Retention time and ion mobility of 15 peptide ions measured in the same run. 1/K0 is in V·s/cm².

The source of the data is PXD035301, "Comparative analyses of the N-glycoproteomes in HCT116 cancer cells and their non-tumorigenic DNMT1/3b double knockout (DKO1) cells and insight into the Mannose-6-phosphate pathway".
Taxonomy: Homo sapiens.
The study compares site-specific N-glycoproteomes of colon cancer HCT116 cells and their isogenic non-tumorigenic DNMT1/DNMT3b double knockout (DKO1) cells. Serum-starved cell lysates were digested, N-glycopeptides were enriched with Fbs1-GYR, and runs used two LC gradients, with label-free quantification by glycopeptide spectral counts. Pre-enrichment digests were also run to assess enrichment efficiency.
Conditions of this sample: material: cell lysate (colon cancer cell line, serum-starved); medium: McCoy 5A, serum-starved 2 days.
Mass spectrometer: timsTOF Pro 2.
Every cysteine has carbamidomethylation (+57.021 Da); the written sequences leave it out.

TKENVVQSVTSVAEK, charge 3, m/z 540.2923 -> 1/K0 0.796, RT 21.5 min
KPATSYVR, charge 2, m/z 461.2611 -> 1/K0 0.826, RT 1.5 min
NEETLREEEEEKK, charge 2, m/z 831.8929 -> 1/K0 1.038, RT 2.7 min
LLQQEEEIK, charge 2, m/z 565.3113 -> 1/K0 0.926, RT 16.9 min
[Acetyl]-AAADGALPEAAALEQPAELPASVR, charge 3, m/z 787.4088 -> 1/K0 1.050, RT 46.3 min
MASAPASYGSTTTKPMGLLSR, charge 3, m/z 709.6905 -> 1/K0 0.906, RT 27.1 min
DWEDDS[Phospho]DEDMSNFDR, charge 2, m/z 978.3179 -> 1/K0 1.096, RT 34.0 min
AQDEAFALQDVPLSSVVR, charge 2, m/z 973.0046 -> 1/K0 1.176, RT 43.7 min
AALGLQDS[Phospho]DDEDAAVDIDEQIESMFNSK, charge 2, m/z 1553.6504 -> 1/K0 1.448, RT 51.9 min
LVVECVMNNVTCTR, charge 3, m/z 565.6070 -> 1/K0 0.853, RT 32.3 min
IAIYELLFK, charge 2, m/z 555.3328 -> 1/K0 0.884, RT 48.5 min
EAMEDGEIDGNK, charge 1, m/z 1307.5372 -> 1/K0 1.538, RT 13.2 min
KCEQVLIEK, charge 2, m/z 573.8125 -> 1/K0 0.933, RT 10.1 min
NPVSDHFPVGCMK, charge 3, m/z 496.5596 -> 1/K0 0.808, RT 23.6 min
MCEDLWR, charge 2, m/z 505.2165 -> 1/K0 0.848, RT 23.7 min